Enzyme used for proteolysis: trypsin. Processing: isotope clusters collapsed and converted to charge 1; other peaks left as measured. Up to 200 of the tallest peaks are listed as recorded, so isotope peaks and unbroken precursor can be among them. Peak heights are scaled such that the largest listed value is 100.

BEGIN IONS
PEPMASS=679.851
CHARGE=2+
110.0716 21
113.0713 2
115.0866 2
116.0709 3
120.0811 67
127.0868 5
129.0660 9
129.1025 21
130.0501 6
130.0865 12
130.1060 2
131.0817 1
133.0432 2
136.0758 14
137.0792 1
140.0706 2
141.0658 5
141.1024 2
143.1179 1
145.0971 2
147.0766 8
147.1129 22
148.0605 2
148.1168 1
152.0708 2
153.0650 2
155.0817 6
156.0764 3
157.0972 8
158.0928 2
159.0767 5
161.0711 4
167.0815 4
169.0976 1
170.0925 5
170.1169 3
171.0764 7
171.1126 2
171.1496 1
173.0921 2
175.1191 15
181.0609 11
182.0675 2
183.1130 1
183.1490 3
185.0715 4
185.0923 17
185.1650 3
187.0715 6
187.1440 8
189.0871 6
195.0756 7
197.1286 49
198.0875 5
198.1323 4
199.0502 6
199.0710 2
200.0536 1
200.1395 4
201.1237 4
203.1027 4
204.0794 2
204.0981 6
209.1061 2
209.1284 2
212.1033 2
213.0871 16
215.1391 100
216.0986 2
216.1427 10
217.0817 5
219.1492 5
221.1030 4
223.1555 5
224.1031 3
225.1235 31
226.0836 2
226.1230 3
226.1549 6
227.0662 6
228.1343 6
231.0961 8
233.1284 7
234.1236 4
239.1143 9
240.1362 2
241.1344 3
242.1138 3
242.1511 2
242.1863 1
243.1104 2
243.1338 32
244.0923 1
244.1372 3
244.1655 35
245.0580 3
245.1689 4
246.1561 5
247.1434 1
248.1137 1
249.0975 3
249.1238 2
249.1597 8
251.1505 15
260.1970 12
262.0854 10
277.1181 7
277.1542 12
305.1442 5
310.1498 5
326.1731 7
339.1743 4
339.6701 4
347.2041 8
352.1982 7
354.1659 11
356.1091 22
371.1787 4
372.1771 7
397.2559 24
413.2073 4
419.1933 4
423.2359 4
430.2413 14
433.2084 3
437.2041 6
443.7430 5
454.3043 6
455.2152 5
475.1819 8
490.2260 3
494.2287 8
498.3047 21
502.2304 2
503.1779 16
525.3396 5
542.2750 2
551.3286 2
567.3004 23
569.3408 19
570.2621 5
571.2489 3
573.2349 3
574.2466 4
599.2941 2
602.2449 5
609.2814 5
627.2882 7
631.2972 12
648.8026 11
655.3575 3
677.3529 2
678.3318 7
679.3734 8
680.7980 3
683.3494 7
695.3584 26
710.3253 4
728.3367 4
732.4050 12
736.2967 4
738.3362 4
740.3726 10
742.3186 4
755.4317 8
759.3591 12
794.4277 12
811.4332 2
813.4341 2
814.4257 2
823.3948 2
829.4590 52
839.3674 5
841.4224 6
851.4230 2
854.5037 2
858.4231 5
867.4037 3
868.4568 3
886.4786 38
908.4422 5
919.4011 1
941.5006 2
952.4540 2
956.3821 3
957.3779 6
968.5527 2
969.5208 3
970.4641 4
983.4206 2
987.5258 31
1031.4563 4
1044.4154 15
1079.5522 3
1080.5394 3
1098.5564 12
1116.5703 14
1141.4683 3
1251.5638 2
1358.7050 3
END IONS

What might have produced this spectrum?
1. ELETGPYATHLK (0.99)

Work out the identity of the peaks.
147.1129 y1+, 260.1970 y2+, 397.2559 y3+, 498.3047 y4+, 569.3408 y5+, 732.4050 y6+, 829.4590 y7+, 886.4786 y8+, 443.7430 y8++, 987.5258 y9+, 1116.5703 y10+, 243.1338 b2+, 372.1771 b3+, 129.1025 y1-H2O+, 130.0865 y1-NH3+, 242.1863 y2-H2O+, 551.3286 y5-H2O+, 969.5208 y9-H2O+, 1098.5564 y10-H2O+, 225.1235 b2-H2O+, 354.1659 b3-H2O+, 455.2152 b4-H2O+, 215.1391 a2+, 310.1498 internal-ATH, 352.1982 internal-THL, 419.1933 internal-TGPY, 423.2359 internal-ATHL, 433.2084 internal-PYAT, 683.3494 internal-PYATHL, 110.0716 imm(H), 136.0758 imm(Y), 130.1060 y1-H2O+ 13C, 137.0792 imm(Y) 13C, 148.1168 y1+ 13C, 216.1427 a2+ 13C, 244.1372 b2+ 13C

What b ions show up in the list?
b2 and b3.

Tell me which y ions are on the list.
y1, y2, y3, y4, y5, y6, y7, y8, y9 and y10.

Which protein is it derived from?
COP9 signalosome complex subunit 7b (LOC118268739, A0A9R0D406, Spodoptera frugiperda), residues 65 to 76 (shared; other genes: 1).

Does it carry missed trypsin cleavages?
It has none.